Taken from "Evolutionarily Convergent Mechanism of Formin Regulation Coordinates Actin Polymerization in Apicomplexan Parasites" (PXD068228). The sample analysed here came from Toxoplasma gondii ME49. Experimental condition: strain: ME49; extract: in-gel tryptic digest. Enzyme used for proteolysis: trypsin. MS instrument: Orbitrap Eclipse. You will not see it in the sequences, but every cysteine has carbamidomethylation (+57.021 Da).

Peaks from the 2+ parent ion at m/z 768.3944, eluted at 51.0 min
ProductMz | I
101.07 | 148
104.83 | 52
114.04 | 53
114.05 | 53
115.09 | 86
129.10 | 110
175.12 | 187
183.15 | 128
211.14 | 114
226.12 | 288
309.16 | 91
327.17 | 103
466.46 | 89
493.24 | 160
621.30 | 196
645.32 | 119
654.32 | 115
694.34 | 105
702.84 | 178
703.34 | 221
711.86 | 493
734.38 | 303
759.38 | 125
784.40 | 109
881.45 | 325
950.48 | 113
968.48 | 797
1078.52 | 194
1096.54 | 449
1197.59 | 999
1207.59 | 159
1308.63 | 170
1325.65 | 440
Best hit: LPQTQSFLQSSGSR
P(correct): 0.99
Mods: none | Formula: C65H106N20O23 | Calculated monoisotopic mass: 1534.7740 Da | Precursor error: +0.2 ppm | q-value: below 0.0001 | Protein: Uncharacterized protein (TGME49_240510, S8GFU2) | Species: Toxoplasma gondii | Precursor neutral mass: 1534.774 Da
Marked peaks: 101.07 (immonium Q) | 175.12 (y1) | 183.15 (a2) | 211.14 (b2) | 226.12 (internal PQ) | 309.16 (internal PQT-H2O) | 327.17 (internal PQT) | 493.24 (y5) | 621.30 (y6) | 654.32 (y12-H2O 2+) | 702.84 (y13-H2O 2+) | 703.34 (y13-NH3 2+) | 711.86 (y13 2+) | 734.38 (y7) | 784.40 (b7-H2O) | 881.45 (y8) | 968.48 (y9) | 1096.54 (y10) | 1197.59 (y11) | 1308.63 (y12-NH3) | 1325.65 (y12)